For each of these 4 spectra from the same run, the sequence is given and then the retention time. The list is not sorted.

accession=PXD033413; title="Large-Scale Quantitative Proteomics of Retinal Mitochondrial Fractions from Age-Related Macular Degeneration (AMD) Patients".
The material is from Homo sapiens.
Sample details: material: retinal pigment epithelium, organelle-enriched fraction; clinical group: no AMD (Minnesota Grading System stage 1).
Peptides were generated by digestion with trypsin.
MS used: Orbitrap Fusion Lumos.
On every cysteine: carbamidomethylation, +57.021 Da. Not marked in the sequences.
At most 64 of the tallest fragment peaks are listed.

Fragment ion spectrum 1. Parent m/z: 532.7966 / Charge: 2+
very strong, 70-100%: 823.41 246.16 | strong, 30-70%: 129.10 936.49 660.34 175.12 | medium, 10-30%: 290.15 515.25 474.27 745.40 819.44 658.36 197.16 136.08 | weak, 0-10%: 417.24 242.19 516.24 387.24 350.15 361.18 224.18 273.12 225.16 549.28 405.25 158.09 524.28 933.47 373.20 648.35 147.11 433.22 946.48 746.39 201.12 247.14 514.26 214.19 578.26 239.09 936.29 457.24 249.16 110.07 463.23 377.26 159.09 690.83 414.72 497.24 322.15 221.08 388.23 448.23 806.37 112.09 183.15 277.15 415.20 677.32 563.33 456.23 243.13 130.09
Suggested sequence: KLYWLDAR - 0.99
Peak identities:
823.41,y6
246.16,y2
936.49,y7
660.34,y5
175.12,y1
474.27,y4
819.44,b6
136.08,immonium Y
242.19,b2
387.24,b3-H2O
350.15,internal YW
361.18,y3
224.18,b2-H2O
225.16,b2-NH3
405.25,b3
158.09,y1-NH3
524.28,prec-NH3^2
214.19,a2
578.26,internal YWLD
457.24,y4-NH3
249.16,internal LY-CO
463.23,internal LYW
377.26,a3
159.09,immonium W
322.15,internal YW-CO
388.23,b3-NH3
806.37,y6-NH3
112.09,immonium R-NH3
277.15,internal LY
415.20,internal WLD
RT: 57.6 min

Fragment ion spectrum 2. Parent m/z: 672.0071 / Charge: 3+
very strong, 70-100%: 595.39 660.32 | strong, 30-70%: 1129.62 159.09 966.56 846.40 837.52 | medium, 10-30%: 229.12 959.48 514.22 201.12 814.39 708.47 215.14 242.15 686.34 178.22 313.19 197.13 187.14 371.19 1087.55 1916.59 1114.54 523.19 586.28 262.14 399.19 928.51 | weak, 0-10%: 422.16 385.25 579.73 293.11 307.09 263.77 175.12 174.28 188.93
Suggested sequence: VELSEQQLQLWPSDVDK - 0.99
Peak identities:
660.32,y6
159.09,immonium W
846.40,y7
229.12,b2
959.48,y8
514.22,internal PSDVD
201.12,a2
814.39,b7
686.34,b6
1087.55,y9
262.14,y2
399.19,internal PSDV
RT: 109.1 min

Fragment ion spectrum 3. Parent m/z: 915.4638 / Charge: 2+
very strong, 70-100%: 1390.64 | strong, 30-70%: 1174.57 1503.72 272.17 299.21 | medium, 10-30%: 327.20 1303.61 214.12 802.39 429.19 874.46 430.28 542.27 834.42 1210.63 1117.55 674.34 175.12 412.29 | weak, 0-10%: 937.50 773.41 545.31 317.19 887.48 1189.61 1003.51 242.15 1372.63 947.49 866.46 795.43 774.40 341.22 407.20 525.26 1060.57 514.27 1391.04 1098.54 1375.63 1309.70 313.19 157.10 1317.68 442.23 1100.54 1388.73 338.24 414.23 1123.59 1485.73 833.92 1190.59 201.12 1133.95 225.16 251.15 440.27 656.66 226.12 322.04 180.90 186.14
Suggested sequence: GVGIISEGNETVEDIAAR - 0.99
Peak identities:
1390.64,y13
1174.57,y11
1503.72,y14
299.21,a4
327.20,b4
1303.61,y12
214.12,b3
874.46,y8
430.28,y4
1117.55,y10
674.34,y6
175.12,y1
773.41,y7
545.31,y5
317.19,y3
1003.51,y9
1372.63,y13-H2O
157.10,b2
1485.73,y14-H2O
201.12,internal IS
RT: 87.2 min

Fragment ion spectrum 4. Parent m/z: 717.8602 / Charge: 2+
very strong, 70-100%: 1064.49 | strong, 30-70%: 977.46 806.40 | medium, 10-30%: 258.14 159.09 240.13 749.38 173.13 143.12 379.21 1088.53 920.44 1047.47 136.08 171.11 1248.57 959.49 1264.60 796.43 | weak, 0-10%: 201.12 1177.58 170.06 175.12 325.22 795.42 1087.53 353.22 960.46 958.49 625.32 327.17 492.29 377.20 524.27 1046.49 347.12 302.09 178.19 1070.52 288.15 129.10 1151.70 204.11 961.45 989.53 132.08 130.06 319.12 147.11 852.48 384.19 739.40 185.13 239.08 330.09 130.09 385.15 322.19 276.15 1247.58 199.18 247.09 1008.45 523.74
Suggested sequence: GLSISGNGPCLGFR - 0.99
Peak identities:
1064.49,y10
977.46,y9
806.40,y7
258.14,b3
240.13,b3-H2O
749.38,y6
173.13,internal LS-CO
143.12,a2
379.21,y3
920.44,y8
1047.47,y10-NH3
171.11,b2
1264.60,y12
201.12,internal LS
1177.58,y11
175.12,y1
353.22,b4-H2O
492.29,y4
1046.49,y10-H2O
288.15,internal SIS
322.19,y2
1247.58,y12-NH3
523.74,y10-H2O^2
Looks chimeric with: WCEYGLTFTEK (2+), giving y1 147.11, y2 276.15, b2 347.12, y3 377.20, y5 625.32, y7 795.42, y8 958.49, y9 1087.53
RT: 82.6 min